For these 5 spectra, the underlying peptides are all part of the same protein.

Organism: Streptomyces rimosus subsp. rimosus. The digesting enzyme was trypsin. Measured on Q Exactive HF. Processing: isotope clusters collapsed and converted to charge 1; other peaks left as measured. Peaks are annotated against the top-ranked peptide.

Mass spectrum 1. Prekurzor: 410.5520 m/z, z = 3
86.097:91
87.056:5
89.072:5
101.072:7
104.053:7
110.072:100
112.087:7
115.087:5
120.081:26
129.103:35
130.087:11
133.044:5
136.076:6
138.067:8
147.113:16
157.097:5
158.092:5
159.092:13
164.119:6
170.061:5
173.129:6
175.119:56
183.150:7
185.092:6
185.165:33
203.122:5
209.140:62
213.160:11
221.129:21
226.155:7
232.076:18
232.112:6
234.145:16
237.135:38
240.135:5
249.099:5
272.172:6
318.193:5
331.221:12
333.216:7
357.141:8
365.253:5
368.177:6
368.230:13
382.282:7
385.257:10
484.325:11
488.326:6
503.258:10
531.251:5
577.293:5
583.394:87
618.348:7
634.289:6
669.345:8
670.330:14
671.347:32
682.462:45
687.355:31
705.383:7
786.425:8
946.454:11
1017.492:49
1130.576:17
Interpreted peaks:
imm L/I: 86.097
imm R-NH3: 112.087
imm C(cam): 133.044
y(1)-NH3: 158.092
y(1): 175.119
a(2): 185.165
b(2): 213.160
y(2): 331.221
int(PSGD): 357.141
y(6)-H2O: 669.345
y(6)-NH3: 670.330
y(6): 687.355
y(7): 786.425
y(8): 946.454
y(9): 1017.492
y(10): 1130.576
Interpretation: VLAC[Carbamidomethyl]VPSGDRR
Chance of being right: 0.99

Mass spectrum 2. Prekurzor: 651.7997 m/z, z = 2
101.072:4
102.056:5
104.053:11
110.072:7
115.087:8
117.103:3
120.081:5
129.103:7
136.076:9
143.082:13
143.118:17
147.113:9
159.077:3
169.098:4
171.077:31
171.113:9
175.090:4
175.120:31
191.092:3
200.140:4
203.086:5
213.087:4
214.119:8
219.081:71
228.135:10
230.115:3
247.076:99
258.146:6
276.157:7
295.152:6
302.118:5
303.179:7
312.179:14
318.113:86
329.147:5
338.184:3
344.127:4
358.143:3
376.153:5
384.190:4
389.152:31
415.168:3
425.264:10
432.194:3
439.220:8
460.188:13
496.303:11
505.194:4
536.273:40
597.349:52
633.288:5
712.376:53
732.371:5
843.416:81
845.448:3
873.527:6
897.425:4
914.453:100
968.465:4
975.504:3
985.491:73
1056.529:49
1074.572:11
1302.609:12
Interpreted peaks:
imm M: 104.053
imm H: 110.072
int(AA-CO): 115.087
int(AA): 143.082
int(MA-CO): 175.090
y(1): 175.120
int(MA): 203.086
int(AAA): 214.119
a(2): 219.081
b(2): 247.076
y(2)-NH3: 295.152
y(2): 312.179
b(3): 318.113
b(4): 389.152
y(3): 425.264
a(5): 432.194
b(5): 460.188
y(4): 496.303
y(5): 597.349
y(6): 712.376
y(7): 843.416
y(8)-NH3: 897.425
y(8): 914.453
y(9)-NH3: 968.465
y(9): 985.491
y(10): 1056.529
Interpretation: DMAAAMDTALHR
Chance of being right: 0.99

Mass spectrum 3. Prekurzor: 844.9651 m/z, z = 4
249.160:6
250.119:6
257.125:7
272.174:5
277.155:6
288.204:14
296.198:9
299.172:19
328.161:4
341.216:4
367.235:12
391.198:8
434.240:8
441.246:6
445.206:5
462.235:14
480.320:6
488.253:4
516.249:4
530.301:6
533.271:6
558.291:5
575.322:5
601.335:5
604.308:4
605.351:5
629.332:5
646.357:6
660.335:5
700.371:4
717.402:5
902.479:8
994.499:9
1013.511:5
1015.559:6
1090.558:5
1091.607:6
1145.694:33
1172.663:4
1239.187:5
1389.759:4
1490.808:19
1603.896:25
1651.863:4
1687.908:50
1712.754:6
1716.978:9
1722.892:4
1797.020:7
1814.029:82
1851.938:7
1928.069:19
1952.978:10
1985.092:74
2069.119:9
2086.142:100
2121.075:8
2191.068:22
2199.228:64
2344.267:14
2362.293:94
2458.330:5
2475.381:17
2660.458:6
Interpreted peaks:
int(YL-CO): 249.160
int(AGQ): 257.125
y(2): 272.174
int(YL): 277.155
b(3): 299.172
int(AAGQ): 328.161
int(LNY): 391.198
a(4): 434.240
b(4)-NH3: 445.206
b(4): 462.235
b(5)-NH3: 558.291
b(5): 575.322
y(15)^3+: 605.351
b(6)-NH3: 629.332
b(6): 646.357
b(7)-NH3: 700.371
b(7): 717.402
b(9): 902.479
b(10): 1015.559
y(19)-NH3^2+: 1091.607
y(9): 1145.694
y(11): 1389.759
y(12): 1490.808
y(13): 1603.896
y(14): 1716.978
y(15)-NH3: 1797.020
y(15): 1814.029
y(16): 1928.069
y(17): 1985.092
y(18)-NH3: 2069.119
y(18): 2086.142
y(19): 2199.228
y(20)-H2O: 2344.267
y(20): 2362.293
y(21)-NH3: 2458.330
y(21): 2475.381
y(23): 2660.458
Interpretation: ALNYLAAGQIYLTGNPLLTEDLRPEHIKPR
Chance of being right: 0.99

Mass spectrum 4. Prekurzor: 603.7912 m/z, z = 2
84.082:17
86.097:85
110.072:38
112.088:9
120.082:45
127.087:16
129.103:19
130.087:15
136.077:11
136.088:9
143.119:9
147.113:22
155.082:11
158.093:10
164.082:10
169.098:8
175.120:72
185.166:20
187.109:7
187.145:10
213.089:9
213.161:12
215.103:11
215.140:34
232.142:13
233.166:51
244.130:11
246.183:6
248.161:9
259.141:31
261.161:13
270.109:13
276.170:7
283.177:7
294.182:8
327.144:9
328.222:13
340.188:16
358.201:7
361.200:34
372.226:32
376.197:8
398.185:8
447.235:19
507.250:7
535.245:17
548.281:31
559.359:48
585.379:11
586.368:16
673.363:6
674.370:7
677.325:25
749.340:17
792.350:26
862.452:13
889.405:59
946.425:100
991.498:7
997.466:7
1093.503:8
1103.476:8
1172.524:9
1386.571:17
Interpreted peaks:
imm L/I: 86.097
imm R-NH3: 112.088
imm F: 120.082
int(GP-CO): 127.087
int(GP): 155.082
y(1)-NH3: 158.093
y(1): 175.120
int(PD): 213.089
a(2): 233.166
b(2): 261.161
int(GPD): 270.109
y(3): 376.197
y(4): 447.235
y(5): 548.281
y(6): 677.325
y(7): 792.350
y(8): 889.405
y(9): 946.425
y(10): 1093.503
Interpretation: LFGPDETASNR
Chance of being right: 0.99

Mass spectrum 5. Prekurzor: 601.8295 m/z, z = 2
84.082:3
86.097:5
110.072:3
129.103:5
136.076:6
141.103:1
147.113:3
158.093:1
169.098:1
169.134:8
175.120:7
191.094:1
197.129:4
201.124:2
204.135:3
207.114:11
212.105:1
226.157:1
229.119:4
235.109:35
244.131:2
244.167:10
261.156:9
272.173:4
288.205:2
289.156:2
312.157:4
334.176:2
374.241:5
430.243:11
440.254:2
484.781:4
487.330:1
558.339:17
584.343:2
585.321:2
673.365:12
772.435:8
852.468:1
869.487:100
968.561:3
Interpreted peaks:
imm K-NH3: 84.082
imm Y: 136.076
y(1)-NH3: 158.093
int(VP-CO): 169.134
y(1): 175.120
int(VP): 197.129
a(2): 207.114
int(KP): 226.157
b(2): 235.109
int(DK): 244.131
int(PVD): 312.157
b(3): 334.176
y(4): 430.243
int(PVDK): 440.254
y(9)^2+: 484.781
y(5): 558.339
y(6): 673.365
y(7): 772.435
b(8)-H2O: 852.468
y(8): 869.487
y(9): 968.561
Interpretation: YAVPVDKPGTR
Chance of being right: 0.99

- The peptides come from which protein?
  Probable phosphoketolase (xfp, A0ABY3YVD1).

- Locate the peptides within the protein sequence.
  ALNYLAAGQIYLTGNPLLTEDLRPEHIKPR (21-50), DMAAAMDTALHR (248-259), VLACVPSGDRR (347-357), YAVPVDKPGTR (381-391), LFGPDETASNR (418-428).

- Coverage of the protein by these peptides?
  75 of its 792 residues (9%).